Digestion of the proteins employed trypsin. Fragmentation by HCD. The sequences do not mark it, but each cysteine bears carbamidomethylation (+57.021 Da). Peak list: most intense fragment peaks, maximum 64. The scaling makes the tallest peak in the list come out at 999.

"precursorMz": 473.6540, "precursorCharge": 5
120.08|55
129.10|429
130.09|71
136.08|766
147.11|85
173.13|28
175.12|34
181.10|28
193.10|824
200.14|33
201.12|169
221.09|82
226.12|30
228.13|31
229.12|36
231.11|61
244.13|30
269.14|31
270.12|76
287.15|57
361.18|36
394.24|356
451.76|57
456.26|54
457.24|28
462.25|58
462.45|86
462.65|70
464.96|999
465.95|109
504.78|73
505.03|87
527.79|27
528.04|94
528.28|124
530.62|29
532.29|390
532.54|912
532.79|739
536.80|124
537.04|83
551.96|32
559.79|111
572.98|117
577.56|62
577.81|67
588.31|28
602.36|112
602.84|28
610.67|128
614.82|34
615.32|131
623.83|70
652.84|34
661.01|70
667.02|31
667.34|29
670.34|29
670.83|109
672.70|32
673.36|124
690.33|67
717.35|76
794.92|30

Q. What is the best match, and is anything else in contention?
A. GYQWLKDKVQSEDGKKQQAK
Confidence in the match: almost certain, 99%

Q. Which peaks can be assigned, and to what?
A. {"y1": 147.11, "y5": 602.36, "y7^2": 394.24, "y8^2": 451.76, "y10^2": 559.79, "y12^2": 673.36, "y14^2": 794.92, "y15^3": 572.98, "y16^3": 610.67, "y17^3": 672.70, "y19^5": 462.25, "b2": 221.09, "b10^2": 623.83, "b11^2": 667.34, "b15^3": 588.31, "y1-H2O": 129.10, "y1-NH3": 130.09, "y2-H2O": 200.14, "y2-NH3": 201.12, "y4-H2O": 456.26, "y4-NH3": 457.24, "b10-H2O^2": 614.82, "b10-NH3^2": 615.32, "a2": 193.10, "imm Y": 136.08, "y19^5+i": 462.45, "y19^5+2i": 462.65}